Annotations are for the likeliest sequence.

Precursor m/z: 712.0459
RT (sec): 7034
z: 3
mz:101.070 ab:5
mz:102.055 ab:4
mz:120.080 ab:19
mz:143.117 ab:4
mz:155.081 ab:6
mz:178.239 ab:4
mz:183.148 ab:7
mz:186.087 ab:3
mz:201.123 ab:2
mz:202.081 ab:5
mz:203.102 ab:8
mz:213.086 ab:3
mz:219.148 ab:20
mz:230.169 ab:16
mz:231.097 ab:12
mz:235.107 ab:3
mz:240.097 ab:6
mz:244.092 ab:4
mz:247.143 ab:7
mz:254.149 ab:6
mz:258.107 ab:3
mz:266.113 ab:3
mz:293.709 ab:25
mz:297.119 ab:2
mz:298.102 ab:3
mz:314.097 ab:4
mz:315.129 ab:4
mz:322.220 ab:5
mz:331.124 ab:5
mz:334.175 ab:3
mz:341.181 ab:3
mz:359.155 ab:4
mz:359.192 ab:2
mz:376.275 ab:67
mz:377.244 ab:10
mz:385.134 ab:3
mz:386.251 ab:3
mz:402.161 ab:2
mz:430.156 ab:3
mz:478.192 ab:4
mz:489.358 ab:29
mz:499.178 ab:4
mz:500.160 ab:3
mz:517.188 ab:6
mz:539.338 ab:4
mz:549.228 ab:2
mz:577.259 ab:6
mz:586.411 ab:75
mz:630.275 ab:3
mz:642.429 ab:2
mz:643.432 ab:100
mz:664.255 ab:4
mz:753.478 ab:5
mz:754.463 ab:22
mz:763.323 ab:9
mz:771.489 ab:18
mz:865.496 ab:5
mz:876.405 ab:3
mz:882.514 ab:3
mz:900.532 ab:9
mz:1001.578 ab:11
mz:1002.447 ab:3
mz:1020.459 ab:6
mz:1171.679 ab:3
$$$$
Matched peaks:
| m/z | ion |
|---|---|
| 376.275 | y1 +K[+229.1629] |
| 489.358 | y2 +L |
| 586.411 | y3 +P |
| 293.709 | y3^2 |
| 643.432 | y4 +G |
| 322.220 | y4^2 |
| 771.489 | y5 +Q |
| 386.251 | y5^2 |
| 900.532 | y6 +E |
| 1001.578 | y7 +T |
| 1171.679 | y9 +GI |
| 247.143 | b2 +VF |
| 334.175 | b3 +S |
| 577.259 | b5 +NE |
| 763.323 | b7 +AD |
| 876.405 | b8 +L |
| 1020.459 | b10 +SG |
| 754.463 | y5-17 |
| 882.514 | y6-18 |
| 1002.447 | b10-18 |
| 219.148 | a2 |
| 155.081 | GP internal |
| 186.087 | QG internal |
| 201.123 | LS internal |
| 202.081 | SN internal |
| 203.102 | TE-28 internal |
| 213.086 | TE-18 internal |
| 231.097 | TE internal |
| 235.107 | FS internal |
| 240.097 | EQ-18 internal |
| 244.092 | NE internal |
| 258.107 | EQ internal |
| 297.119 | NEA-18 internal |
| 315.129 | NEA internal |
| 331.124 | SNE internal |
| 359.155 | TEQ internal |
| 359.192 | SGIT internal |
| 402.161 | SNEA internal |
| 430.156 | NEAD internal |
| 478.192 | FSNE internal |
| 101.070 | imm Q |
| 102.055 | imm E |
| 120.080 | imm F |
| 230.169 | cleaved tag |
Possible identities:
- VFSNEADLSGITEQGPLK[+229.1629], probability 0.99
Modified residues: a TMT 6/10/11-plex tag on K18
Formula: C91[13C]4H153N22[15N]O32
Theoretical neutral mass: 2133.1157 Da
Share of listed intensity explained: 87%
Bonds covered: 14 of 17
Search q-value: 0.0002
Observed mass: 2133.116 Da

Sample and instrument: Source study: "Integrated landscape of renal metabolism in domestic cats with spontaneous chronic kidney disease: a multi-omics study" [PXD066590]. Source organism: Felis catus. The peptides come from proteins digested with trypsin. Data acquired on Orbitrap Fusion Lumos.